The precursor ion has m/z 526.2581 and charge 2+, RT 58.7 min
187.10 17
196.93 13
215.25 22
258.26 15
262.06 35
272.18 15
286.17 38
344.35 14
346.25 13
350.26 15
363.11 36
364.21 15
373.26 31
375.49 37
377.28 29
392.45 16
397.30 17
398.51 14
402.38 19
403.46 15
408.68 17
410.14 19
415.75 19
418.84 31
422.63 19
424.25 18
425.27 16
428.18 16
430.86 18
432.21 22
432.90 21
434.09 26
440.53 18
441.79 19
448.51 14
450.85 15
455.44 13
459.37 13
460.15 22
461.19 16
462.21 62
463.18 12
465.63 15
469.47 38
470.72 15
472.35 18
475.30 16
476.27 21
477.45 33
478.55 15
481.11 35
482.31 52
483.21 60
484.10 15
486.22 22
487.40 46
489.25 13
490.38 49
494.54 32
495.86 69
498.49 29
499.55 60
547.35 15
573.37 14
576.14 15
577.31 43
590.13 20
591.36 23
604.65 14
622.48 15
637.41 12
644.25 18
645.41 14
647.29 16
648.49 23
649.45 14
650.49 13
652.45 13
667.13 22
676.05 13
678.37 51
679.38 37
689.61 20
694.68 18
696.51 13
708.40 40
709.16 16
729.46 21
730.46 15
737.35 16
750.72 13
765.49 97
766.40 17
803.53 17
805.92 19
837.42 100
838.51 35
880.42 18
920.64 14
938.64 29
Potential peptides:
* ITEMDVTSR: confident, 99%
Theoretical neutral mass: 1050.5016 Da; Intensity explained: 19%; Bond coverage: 6 of 8; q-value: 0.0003; Precursor neutral mass: 1050.502 Da; Stretches of unproven order: I1-T2, S8-R9
Assignments: 262.06: y(2) +SR, 363.11: y(3) +T, 462.21: y(4) +V, 577.31: y(5) +D, 708.40: y(6) +M, 837.42: y(7) +E, 215.25: b(2) +IT, 344.35: b(3) +E, 475.30: b(4) +M, 590.13: b(5) +D, 187.10: a(2), 463.18: y(4) iso1, 838.51: y(7) iso1

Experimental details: Organisms in this study: Triticum aestivum and [Pennisetum] glaucum subsp. monodii. SDS/phenol protein extraction, SDS-PAGE pre-fractionation, in-gel trypsin digestion; 1 µg peptides on EASY-Spray C18 50 cm column, 90 min gradient, nESI-MS/MS on LTQ Orbitrap Elite, top-20 CID data-dependent acquisition; NSAF label-free quantification. Proteins were cut into peptides with trypsin. Which instrument and fragmentation? LTQ Orbitrap Elite and CID. Expect fragment mass errors of up to 0.5 m/z.